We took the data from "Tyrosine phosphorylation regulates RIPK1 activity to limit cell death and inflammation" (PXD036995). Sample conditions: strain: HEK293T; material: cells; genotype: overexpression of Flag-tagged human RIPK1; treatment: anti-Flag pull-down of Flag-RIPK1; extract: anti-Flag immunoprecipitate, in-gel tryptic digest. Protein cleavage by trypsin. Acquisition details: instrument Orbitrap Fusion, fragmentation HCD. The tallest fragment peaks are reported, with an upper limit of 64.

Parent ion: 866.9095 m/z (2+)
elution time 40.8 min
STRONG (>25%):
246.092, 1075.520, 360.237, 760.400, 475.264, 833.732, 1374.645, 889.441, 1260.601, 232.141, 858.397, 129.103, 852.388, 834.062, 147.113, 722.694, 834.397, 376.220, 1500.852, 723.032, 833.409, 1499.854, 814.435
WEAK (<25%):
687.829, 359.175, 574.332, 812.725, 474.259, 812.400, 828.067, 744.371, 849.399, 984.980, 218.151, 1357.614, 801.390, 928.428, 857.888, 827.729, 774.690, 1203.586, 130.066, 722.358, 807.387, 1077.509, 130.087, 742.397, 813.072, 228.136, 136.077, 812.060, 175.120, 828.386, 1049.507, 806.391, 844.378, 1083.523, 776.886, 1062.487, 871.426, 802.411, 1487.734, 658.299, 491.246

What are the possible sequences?
MNINGQWEGEVN(+0.98)GRK
Match confidence: 99%

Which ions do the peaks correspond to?
ion	m/z
y1 +K	147.113
y3 +GR	360.237
y4 +N(+0.98)	475.264
y5 +V	574.332
y7 +GE	760.400
y8 +E	889.441
y9 +W	1075.520
y10 +Q	1203.586
y11 +G	1260.601
y12 +N	1374.645
y12^2+	687.829
y13 +I	1487.734
y13^2+	744.371
y14^2+ +N	801.390
b2 +MN	246.092
b3 +I	359.175
b6 +NGQ	658.299
b7 +W	844.378
y1-H2O	129.103
y1-NH3	130.087
y8-H2O	871.426
y12-NH3	1357.614
p-NH3^2+	858.397
int(NI)	228.136

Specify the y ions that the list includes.
y1, y3, y4, y5, y7, y8, y9, y10, y11, y12, y13 and y14.

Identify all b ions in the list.
b2, b3, b6 and b7.

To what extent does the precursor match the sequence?
The m/z should be 866.9072 in theory, so the error is +2.6 ppm.